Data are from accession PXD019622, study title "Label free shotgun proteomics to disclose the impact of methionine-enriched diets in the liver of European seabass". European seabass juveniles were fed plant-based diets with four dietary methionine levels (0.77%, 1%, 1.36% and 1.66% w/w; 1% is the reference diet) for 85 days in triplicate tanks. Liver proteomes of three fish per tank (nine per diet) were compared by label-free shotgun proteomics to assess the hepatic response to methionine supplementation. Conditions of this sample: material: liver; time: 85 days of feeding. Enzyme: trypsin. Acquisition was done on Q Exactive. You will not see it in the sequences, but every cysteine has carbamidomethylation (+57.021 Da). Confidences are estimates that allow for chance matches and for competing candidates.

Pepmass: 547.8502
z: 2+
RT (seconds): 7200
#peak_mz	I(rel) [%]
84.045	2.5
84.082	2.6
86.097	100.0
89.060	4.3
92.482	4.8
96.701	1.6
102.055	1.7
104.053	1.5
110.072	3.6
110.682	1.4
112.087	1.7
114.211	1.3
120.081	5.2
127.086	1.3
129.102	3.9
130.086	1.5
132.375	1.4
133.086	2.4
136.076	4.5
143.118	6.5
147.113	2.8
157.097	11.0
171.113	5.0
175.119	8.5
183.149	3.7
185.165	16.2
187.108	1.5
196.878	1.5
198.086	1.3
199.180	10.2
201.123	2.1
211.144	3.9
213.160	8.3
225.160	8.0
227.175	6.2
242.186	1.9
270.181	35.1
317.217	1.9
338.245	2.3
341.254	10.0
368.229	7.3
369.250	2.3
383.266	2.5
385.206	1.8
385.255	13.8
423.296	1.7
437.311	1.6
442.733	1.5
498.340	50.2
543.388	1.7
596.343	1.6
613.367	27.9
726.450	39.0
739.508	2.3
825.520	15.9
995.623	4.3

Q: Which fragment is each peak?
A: 86.097 is Imm-L/I, 112.087 is Imm-R-NH3, 129.102 is a2, 143.118 is internal GL-CO, 157.097 is b2, 171.113 is internal GL, 175.119 is y1, 183.149 is internal LP-CO, 185.165 is internal LV-CO, 211.144 is internal LP, 213.160 is internal LV, 242.186 is a3, 270.181 is b3, 341.254 is a4, 368.229 is y3-NH3, 369.250 is b4, 383.266 is internal GLVL, 385.255 is y3, 498.340 is y4, 596.343 is y5-NH3, 613.367 is y5, 726.450 is y6, 825.520 is y7, 995.623 is y9

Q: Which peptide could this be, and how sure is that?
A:
* VGLVLDLPLR: 99%

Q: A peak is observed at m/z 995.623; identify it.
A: At m/z 995.623: y9, corresponding to the last 9 residues (GLVLDLPLR), charge 1+.